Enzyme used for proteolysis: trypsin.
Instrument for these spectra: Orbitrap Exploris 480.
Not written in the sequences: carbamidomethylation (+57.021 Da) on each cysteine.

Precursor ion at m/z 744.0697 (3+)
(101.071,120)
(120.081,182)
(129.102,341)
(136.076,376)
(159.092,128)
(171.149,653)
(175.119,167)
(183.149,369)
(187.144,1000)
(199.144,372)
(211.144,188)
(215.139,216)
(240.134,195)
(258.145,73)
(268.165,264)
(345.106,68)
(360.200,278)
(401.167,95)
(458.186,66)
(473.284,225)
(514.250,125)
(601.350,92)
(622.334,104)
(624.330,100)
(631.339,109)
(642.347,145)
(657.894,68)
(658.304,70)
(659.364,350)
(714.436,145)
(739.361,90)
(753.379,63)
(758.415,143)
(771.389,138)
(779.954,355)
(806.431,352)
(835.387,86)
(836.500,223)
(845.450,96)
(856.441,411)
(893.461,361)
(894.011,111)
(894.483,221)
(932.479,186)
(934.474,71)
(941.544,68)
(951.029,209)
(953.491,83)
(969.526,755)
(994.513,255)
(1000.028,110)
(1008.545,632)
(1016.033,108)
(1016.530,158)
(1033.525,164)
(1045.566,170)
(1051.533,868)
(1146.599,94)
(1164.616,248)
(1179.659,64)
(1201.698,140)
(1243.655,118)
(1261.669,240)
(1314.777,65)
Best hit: VVEKPSTDLPLGTSFWLGQR [high, 99%]
Modifications: none
Molecular formula: C102H160N26O30
Error: +3.5 ppm
Matched intensity: 57%
Cleavages seen: 12 of 19
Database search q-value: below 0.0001
Measured neutral mass: 2229.187 Da
Interpreted peaks: 101.071 (immonium Q), 120.081 (immonium F), 159.092 (immonium W), 171.149 (a2), 175.119 (y1), 183.149 (internal LP-CO), 199.144 (b2), 211.144 (internal LP), 240.134 (internal EK-H2O), 258.145 (internal EK), 268.165 (b5-H2O^2), 360.200 (y3), 401.167 (internal PSTD), 473.284 (y4), 514.250 (internal PSTDL), 622.334 (y11-H2O^2), 631.339 (y11^2), 659.364 (y5), 806.431 (y6), 856.441 (b8), 893.461 (y7), 969.526 (b9), 994.513 (y8), 1016.530 (y18^2), 1033.525 (y9-H2O), 1051.533 (y9), 1146.599 (y10-H2O), 1164.616 (y10), 1179.659 (b11), 1243.655 (y11-H2O), 1261.669 (y11)